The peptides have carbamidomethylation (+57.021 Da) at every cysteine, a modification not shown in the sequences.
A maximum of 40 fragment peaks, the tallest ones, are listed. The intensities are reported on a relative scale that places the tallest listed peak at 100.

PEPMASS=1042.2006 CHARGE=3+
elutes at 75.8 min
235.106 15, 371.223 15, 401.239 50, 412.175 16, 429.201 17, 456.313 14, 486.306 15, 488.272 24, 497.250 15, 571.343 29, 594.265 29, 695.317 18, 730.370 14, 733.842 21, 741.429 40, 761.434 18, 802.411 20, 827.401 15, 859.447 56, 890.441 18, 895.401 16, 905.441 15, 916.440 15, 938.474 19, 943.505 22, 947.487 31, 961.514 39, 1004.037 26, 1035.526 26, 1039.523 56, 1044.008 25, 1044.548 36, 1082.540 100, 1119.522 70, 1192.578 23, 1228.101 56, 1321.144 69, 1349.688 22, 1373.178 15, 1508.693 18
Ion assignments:
b4: 371.223
b7: 741.429
b9-H2O: 943.505
b9: 961.514
y22 2+: 1082.540
y24 2+: 1192.578
y25 2+: 1228.101
y26 2+: 1321.144
Interpretation: IGSIIWAGYPGEAGGIAISEIIFGDHNPGGR, probability 0.60
Observed mass: 3123.580 Da

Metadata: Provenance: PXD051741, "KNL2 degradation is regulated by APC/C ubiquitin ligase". The biological source of the sample is Arabidopsis thaliana. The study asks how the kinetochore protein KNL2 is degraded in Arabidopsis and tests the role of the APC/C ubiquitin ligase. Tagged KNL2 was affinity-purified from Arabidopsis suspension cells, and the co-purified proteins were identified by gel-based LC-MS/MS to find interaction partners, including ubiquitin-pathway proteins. Sample details: extract: IgG bead affinity purification, in-gel tryptic digest. Proteolysis was carried out with trypsin. Analysis was carried out on maXis.